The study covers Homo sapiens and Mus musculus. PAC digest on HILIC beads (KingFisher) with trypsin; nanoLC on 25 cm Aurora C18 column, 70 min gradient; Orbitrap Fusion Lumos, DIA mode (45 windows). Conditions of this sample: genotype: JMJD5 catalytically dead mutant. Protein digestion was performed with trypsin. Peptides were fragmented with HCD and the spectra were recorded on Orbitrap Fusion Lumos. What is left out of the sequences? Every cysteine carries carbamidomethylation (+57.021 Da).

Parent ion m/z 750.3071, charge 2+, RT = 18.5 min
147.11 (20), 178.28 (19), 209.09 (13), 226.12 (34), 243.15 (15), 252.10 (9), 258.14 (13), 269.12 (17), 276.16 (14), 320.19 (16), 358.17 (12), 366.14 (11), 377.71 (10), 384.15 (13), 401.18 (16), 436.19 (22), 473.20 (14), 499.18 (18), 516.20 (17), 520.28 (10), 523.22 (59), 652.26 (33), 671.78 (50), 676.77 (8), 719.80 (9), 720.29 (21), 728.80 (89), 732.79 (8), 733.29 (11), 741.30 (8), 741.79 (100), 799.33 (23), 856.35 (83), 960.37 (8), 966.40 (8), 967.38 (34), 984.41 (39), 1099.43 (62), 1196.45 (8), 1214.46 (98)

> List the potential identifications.
(carb)-NKDDQGFESCEK (probable, 90%)

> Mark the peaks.
147.11 is y1; 258.14 is y2-H2O; 269.12 is b2-NH3; 276.16 is y2; 384.15 is b3-NH3; 401.18 is b3; 436.19 is y3; 499.18 is b4-NH3; 516.20 is b4; 523.22 is y4; 652.26 is y5; 671.78 is y11^2; 741.30 is p-H2O^2; 741.79 is p-NH3^2; 799.33 is y6; 856.35 is y7; 960.37 is b8-NH3; 966.40 is y8-H2O; 967.38 is y8-NH3; 984.41 is y8; 1099.43 is y9; 1196.45 is y10-H2O; 1214.46 is y10

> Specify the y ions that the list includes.
y1, y2, y3, y4, y5, y6, y7, y8, y9, y10 and y11.

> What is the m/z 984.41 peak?
mz=984.41; ion=y8; description=the last 8 residues (QGFESCEK), charge 1+